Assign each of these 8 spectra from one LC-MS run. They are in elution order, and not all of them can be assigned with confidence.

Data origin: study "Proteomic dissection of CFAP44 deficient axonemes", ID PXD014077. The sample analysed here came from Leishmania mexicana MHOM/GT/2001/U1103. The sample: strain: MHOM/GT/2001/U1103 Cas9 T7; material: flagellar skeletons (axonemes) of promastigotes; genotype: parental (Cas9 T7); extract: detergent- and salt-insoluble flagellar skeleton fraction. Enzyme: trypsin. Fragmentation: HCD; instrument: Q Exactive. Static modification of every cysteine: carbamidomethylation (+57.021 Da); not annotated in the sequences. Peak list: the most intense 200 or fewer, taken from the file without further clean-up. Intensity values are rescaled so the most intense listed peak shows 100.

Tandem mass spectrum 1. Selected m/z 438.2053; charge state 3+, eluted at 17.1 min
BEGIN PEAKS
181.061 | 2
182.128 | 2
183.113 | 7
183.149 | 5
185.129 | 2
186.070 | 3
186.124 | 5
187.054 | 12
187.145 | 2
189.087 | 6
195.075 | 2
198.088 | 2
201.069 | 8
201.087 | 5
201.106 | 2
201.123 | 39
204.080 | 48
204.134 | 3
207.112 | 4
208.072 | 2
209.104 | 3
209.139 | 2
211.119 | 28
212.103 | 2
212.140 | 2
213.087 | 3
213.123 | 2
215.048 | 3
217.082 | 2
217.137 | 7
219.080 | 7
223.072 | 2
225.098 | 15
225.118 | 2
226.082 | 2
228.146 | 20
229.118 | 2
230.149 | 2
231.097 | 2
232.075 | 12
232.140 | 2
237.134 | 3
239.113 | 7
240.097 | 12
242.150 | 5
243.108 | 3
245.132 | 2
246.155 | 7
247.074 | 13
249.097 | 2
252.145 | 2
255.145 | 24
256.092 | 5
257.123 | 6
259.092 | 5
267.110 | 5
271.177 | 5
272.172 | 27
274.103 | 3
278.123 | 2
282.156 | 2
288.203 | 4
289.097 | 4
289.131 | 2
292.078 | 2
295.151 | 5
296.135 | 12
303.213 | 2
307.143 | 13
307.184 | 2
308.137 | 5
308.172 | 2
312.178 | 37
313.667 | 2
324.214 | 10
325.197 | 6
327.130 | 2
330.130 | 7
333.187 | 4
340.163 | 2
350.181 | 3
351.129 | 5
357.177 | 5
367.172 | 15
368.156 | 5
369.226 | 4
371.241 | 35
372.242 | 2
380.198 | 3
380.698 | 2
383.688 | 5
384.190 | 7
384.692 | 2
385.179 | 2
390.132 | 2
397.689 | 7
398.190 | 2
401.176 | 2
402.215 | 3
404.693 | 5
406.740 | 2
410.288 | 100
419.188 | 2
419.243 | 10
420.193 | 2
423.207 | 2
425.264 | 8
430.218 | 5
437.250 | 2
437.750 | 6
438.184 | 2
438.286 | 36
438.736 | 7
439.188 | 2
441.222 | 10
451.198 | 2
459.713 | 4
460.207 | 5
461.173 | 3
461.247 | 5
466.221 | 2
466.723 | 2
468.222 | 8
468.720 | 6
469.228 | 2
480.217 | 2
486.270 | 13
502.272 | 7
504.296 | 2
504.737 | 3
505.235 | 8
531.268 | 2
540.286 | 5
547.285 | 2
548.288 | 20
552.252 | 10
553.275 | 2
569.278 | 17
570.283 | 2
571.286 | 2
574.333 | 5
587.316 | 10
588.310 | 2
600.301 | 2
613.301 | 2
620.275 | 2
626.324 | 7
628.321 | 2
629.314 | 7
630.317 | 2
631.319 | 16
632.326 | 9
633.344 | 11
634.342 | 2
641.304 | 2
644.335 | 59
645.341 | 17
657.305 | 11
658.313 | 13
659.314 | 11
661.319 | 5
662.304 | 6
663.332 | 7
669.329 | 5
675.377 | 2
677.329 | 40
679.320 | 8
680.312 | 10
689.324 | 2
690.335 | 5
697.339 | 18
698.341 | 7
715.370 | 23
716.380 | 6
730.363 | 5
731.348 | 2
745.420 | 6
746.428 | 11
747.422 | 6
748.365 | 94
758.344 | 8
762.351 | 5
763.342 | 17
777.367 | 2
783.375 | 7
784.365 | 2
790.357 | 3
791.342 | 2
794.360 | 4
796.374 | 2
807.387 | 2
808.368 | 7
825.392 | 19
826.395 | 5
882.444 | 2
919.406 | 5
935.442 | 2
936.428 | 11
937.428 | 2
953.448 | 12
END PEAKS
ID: MDIQQQQEHR
Conf.: 0.98
Mods: none | Intensity explained: 15% | Order not fixed by the main ion series: M1-D2, H9-R10
Assignments:
- 312.178: y2 +HR
- 441.222: y3 +E
- 569.278: y4 +Q
- 697.339: y5 +Q
- 825.392: y6 +Q
- 953.448: y7 +Q
- 247.074: b2 +MD
- 295.151: y2-NH3
- 423.207: y3-H2O
- 552.252: y4-NH3
- 679.320: y5-H2O
- 680.312: y5-NH3
- 340.163: y5-H2O^2
- 807.387: y6-H2O
- 808.368: y6-NH3
- 404.693: y6-NH3^2
- 935.442: y7-H2O
- 936.428: y7-NH3
- 468.222: y7-H2O^2
- 219.080: a2
- 468.720: y7-H2O^2 iso1
- 570.283: y4 iso1
- 571.286: y4 iso2
- 698.341: y5 iso1
- 826.395: y6 iso1
- 937.428: y7-NH3 iso1

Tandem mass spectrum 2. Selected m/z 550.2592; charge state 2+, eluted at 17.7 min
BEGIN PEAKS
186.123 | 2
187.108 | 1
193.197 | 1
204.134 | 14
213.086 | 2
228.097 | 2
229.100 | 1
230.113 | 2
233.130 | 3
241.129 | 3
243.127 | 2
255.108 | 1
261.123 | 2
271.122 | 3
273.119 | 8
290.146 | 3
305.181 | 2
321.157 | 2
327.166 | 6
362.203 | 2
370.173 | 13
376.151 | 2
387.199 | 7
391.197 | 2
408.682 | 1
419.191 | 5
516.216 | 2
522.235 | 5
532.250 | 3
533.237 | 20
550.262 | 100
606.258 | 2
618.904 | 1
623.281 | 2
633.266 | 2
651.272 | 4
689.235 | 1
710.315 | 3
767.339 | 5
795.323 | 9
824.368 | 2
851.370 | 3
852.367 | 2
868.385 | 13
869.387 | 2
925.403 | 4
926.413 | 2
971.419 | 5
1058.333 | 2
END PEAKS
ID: RMMMTSGTGK
Conf.: 0.85
Mods: none | Intensity explained: 21% | Order not fixed by the main ion series: R1-M3, M4-T5, G9-K10
Assignments:
- 204.134: y2 +GK
- 305.181: y3 +T
- 362.203: y4 +G
- 419.191: b3 +RMM
- 651.272: b5 +MT
- 795.323: b7 +SG
- 186.123: y2-H2O
- 187.108: y2-NH3
- 925.403: y9-H2O
- 271.122: b2-NH3
- 633.266: b5-H2O
- 391.197: a3
- 623.281: a5
- 767.339: a7
- 926.413: y9-H2O iso1

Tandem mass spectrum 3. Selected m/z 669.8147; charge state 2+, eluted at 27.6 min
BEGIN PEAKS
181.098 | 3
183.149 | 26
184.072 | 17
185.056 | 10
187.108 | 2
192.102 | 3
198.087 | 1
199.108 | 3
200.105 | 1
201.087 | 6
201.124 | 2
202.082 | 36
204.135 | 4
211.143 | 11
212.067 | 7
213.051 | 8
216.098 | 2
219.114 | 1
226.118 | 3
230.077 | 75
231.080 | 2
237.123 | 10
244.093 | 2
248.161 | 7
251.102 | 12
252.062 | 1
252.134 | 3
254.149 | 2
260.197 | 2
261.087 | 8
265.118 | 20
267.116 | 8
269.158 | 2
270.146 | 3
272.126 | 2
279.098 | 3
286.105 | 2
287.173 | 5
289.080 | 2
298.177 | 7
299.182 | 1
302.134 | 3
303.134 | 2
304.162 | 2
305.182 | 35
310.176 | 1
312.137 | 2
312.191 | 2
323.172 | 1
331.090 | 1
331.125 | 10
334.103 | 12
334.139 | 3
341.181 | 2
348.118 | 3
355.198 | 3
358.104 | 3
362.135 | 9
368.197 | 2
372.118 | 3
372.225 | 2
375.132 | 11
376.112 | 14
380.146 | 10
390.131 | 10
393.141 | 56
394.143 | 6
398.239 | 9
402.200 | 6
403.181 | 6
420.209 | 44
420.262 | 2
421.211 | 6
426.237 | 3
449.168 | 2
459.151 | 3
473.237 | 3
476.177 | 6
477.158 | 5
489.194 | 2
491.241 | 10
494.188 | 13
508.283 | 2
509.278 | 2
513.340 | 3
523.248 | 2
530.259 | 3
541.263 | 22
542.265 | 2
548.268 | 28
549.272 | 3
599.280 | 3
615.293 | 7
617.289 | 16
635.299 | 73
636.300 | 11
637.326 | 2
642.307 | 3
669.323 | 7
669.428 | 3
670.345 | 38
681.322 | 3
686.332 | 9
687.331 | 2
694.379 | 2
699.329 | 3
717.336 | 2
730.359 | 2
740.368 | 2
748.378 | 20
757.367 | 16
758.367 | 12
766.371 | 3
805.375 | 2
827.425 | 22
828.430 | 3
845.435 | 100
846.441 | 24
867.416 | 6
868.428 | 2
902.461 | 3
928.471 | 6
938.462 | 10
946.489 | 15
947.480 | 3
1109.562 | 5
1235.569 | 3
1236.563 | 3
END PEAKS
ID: EAAEATEEAYVR
Conf.: 0.50
Assignments:
- 508.283: y4
- 637.326: y5 +E
- 766.371: y6 +E
- 867.416: y7 +T
- 938.462: y8 +A
- 201.087: b2 +EA
- 272.126: b3 +A

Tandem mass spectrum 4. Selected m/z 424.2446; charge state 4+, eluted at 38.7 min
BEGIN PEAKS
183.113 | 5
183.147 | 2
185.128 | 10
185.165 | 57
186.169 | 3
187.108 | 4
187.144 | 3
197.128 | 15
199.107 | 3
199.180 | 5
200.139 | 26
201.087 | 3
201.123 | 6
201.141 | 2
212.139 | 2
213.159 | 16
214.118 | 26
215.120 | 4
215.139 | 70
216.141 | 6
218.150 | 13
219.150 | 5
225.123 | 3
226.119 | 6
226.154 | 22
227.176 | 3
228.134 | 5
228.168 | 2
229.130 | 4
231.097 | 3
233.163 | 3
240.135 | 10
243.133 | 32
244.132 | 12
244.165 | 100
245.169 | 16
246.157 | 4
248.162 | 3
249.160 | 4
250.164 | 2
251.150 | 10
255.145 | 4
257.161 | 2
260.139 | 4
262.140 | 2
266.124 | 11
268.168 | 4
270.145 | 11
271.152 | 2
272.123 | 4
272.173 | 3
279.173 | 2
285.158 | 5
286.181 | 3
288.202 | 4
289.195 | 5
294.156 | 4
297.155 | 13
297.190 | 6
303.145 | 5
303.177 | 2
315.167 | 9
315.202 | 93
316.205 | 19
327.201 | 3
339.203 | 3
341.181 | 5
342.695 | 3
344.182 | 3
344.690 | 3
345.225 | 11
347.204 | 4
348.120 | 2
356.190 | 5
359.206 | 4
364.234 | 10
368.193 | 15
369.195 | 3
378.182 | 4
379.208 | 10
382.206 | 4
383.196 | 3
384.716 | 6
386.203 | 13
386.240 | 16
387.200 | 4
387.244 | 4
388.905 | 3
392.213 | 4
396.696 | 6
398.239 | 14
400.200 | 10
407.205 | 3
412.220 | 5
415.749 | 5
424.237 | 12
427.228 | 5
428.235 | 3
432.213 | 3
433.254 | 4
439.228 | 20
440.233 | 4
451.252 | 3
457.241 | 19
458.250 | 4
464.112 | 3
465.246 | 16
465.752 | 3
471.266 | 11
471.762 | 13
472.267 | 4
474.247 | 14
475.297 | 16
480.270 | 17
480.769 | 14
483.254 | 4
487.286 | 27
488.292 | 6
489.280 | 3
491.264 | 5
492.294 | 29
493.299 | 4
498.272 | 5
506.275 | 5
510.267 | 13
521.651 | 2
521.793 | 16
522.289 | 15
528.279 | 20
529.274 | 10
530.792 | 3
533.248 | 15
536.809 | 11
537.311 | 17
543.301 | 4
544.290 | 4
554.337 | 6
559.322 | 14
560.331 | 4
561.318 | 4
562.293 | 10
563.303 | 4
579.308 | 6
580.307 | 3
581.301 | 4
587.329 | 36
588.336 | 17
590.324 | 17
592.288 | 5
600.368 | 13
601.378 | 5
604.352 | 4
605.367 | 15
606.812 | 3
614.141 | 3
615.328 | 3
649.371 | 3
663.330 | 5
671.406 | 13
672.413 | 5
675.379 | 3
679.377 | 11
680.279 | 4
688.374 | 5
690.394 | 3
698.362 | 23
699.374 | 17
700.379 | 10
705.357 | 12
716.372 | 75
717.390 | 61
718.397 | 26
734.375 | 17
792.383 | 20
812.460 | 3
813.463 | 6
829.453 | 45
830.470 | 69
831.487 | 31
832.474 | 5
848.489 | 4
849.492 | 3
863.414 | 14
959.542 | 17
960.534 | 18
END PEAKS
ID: ILHQLLLASDDTARK
Conf.: 0.90
Mods: none | Intensity explained: 7% | Order not fixed by the main ion series: T12-K15
Assignments:
- 475.297: y4
- 590.324: y5 +D
- 705.357: y6 +D
- 792.383: y7 +S
- 396.696: y7^2
- 863.414: y8 +A
- 432.213: y8^2
- 227.176: b2 +IL
- 364.234: b3 +H
- 492.294: b4 +Q
- 199.180: a2
- 493.299: b4 iso1

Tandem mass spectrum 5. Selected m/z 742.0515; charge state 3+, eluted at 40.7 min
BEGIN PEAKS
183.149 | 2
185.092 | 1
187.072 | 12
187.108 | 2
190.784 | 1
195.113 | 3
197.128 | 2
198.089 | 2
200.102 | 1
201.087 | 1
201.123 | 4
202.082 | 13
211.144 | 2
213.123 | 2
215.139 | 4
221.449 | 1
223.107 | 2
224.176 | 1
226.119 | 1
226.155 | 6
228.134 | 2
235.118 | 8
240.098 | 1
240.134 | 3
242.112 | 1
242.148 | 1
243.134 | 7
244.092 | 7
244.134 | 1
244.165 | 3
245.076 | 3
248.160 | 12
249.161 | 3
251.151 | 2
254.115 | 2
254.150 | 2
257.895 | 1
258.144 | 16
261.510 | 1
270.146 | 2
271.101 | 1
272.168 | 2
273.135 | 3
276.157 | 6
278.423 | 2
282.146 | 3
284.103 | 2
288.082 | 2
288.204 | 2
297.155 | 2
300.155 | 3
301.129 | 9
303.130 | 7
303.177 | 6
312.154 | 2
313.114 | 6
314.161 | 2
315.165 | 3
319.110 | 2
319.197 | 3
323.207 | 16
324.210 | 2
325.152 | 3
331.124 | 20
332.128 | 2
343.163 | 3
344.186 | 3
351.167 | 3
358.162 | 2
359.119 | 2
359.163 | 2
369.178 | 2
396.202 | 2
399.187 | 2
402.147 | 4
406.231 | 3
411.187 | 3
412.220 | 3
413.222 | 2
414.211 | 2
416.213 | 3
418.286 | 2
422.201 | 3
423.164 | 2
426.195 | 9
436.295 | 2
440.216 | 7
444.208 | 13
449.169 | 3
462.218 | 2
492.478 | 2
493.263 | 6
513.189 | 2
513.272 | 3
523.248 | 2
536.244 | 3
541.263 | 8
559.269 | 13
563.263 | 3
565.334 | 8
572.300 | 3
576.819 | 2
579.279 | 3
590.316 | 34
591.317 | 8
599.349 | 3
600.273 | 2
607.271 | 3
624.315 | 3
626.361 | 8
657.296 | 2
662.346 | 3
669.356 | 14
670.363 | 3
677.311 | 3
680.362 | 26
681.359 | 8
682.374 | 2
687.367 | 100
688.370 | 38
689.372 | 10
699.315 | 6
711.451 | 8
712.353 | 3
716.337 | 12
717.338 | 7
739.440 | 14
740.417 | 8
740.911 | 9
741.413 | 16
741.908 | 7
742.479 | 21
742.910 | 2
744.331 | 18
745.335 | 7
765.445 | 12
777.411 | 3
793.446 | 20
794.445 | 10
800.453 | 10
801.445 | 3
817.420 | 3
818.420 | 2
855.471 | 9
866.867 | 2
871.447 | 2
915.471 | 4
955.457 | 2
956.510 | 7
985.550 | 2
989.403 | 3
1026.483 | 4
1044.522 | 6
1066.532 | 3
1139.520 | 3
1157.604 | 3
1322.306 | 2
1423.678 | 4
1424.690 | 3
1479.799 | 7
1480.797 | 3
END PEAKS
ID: none found

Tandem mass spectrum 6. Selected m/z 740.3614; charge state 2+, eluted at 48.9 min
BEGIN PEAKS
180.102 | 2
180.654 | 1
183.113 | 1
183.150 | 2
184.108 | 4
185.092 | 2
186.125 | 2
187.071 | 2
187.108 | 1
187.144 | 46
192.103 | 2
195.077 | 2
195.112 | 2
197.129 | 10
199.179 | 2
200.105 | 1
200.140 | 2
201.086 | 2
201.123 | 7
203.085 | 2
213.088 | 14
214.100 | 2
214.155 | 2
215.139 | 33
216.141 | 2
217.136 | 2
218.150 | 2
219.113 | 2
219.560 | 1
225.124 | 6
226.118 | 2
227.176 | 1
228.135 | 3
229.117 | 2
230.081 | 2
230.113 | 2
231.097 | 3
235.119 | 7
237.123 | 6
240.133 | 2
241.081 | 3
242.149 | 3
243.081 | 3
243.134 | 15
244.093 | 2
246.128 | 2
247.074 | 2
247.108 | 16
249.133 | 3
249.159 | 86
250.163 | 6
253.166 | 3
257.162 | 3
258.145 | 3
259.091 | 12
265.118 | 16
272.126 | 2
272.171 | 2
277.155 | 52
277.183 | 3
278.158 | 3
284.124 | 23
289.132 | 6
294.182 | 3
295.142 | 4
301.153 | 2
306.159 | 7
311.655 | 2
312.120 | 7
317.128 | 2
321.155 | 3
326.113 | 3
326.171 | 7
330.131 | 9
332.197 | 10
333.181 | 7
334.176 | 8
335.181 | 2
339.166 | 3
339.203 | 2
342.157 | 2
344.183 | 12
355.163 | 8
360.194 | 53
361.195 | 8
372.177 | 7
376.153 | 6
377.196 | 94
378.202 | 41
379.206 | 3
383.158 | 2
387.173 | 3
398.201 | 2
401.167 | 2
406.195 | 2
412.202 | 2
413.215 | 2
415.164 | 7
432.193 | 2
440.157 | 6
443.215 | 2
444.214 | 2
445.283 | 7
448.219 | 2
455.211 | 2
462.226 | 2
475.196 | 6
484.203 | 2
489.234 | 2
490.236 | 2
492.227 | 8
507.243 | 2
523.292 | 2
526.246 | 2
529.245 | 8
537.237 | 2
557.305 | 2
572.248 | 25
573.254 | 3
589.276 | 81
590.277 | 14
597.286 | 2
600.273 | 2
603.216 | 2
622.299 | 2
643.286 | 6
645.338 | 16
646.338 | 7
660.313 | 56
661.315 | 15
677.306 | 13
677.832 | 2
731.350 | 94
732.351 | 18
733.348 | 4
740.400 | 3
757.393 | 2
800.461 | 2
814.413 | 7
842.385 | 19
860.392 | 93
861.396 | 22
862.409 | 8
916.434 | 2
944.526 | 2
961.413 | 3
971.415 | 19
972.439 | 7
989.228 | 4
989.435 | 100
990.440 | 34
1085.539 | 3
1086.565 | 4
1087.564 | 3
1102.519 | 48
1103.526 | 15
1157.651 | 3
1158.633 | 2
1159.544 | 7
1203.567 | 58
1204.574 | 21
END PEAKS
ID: unidentified

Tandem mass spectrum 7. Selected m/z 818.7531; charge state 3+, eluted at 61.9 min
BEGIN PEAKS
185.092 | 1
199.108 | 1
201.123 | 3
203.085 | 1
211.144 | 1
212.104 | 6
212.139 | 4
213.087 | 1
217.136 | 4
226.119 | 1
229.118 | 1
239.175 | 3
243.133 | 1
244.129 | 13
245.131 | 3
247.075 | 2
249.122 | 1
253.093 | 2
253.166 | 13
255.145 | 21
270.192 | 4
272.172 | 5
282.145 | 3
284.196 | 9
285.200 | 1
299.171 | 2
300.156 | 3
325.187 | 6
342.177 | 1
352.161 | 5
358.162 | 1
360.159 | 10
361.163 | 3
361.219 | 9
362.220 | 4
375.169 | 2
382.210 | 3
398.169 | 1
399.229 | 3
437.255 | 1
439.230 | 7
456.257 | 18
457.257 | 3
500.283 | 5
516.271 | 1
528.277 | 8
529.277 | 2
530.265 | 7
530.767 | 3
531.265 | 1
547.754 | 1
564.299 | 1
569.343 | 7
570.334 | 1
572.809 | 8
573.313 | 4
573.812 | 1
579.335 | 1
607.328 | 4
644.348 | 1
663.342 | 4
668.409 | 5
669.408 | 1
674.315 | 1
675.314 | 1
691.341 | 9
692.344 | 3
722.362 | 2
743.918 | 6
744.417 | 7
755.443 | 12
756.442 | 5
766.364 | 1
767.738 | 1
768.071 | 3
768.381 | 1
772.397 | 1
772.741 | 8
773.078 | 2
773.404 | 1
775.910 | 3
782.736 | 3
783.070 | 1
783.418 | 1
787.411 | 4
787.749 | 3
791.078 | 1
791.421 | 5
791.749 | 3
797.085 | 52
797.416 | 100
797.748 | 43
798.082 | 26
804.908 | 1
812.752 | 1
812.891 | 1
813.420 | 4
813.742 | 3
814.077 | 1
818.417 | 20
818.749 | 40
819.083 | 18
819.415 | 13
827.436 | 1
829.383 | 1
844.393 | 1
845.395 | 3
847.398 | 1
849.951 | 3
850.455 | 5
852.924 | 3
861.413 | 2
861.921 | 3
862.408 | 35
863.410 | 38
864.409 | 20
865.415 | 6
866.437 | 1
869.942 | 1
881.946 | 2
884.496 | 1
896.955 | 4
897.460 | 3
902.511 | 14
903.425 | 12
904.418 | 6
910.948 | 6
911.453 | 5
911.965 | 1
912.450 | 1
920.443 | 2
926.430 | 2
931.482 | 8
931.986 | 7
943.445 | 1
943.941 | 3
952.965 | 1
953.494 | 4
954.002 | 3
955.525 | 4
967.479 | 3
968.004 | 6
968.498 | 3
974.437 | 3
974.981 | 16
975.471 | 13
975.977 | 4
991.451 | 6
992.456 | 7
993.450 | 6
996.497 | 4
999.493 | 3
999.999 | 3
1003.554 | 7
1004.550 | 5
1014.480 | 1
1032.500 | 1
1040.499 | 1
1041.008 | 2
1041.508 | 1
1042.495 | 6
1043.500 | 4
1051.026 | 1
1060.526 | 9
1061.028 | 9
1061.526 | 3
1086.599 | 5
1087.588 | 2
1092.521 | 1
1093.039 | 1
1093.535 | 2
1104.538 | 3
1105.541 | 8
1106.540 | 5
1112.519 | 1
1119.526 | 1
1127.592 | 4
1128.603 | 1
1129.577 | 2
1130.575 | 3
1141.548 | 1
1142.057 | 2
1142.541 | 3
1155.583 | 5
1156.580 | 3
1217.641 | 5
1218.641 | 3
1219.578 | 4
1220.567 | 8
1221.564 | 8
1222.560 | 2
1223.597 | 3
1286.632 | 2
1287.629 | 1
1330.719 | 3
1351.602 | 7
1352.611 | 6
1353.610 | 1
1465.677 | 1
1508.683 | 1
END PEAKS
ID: no confident match

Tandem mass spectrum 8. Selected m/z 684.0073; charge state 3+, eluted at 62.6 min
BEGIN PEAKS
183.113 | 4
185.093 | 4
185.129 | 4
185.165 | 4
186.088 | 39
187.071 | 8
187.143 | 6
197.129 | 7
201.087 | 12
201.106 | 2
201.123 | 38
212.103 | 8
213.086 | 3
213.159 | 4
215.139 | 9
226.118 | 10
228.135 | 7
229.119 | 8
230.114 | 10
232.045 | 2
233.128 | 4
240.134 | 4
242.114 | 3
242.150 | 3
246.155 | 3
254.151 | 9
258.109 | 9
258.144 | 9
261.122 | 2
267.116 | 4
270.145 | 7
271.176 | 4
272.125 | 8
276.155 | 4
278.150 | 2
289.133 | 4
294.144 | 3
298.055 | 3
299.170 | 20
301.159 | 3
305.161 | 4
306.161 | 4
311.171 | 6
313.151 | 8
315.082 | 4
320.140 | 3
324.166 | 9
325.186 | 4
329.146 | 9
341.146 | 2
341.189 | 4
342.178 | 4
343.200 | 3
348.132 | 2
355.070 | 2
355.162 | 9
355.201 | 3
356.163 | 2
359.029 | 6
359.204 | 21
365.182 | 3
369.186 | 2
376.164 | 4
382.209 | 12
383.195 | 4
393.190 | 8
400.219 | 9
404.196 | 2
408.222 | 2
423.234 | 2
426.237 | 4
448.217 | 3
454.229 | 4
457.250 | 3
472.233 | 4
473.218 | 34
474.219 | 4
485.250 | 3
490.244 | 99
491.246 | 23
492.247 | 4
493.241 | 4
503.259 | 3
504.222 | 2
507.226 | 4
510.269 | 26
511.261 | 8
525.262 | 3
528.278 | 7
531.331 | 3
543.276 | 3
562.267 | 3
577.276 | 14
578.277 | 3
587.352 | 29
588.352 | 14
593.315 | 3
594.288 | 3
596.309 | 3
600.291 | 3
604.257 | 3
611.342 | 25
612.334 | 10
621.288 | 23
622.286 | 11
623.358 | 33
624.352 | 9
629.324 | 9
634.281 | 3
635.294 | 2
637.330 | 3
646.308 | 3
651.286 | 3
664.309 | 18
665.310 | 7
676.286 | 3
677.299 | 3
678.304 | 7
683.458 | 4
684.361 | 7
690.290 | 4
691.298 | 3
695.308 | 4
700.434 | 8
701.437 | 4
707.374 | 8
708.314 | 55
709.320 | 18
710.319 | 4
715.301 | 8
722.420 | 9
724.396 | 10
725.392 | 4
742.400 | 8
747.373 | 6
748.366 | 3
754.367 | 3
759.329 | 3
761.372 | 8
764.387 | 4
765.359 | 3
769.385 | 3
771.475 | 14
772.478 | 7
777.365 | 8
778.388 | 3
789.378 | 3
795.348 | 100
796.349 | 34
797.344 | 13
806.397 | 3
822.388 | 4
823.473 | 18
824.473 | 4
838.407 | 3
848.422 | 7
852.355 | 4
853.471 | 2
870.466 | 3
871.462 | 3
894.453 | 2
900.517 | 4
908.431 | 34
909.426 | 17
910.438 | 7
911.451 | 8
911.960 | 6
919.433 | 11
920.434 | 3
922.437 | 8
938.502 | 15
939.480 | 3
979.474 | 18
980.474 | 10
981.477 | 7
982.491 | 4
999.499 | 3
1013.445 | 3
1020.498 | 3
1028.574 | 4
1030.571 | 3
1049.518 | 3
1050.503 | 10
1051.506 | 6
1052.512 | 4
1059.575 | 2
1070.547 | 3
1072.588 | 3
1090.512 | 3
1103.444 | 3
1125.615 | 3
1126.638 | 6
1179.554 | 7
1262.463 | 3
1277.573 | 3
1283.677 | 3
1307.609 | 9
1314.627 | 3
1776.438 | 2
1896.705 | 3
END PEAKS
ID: DLFHDRDNVDTVLSTFR
Conf.: 0.90
Mods: none | Intensity explained: 11% | Order not fixed by the main ion series: D1-L2, F3-H4, D5-N8, T15-R17
Assignments:
- 423.234: y3 +TFR
- 510.269: y4 +S
- 623.358: y5 +L
- 722.420: y6 +V
- 823.473: y7 +T
- 938.502: y8 +D
- 769.385: y13^2
- 911.451: y15^2 +FH
- 229.119: b2 +DL
- 1013.445: b8
- 507.226: b8^2
- 305.161: y2-NH3
- 493.241: y4-NH3
- 201.123: a2
- 824.473: y7 iso1
- 911.960: y15^2 iso1
Looks chimeric with: ANLTQTIGAEAALSSMPSRM [z=3] - b2 186.088, b3 299.170, y2 306.161, b4 400.219, y4 490.244, b5 528.278, y5 621.288, b6 629.324, y7 795.348, b9 870.466, y8 908.431, y9 979.474, b11 1070.547, y11 1179.554, y13 1307.609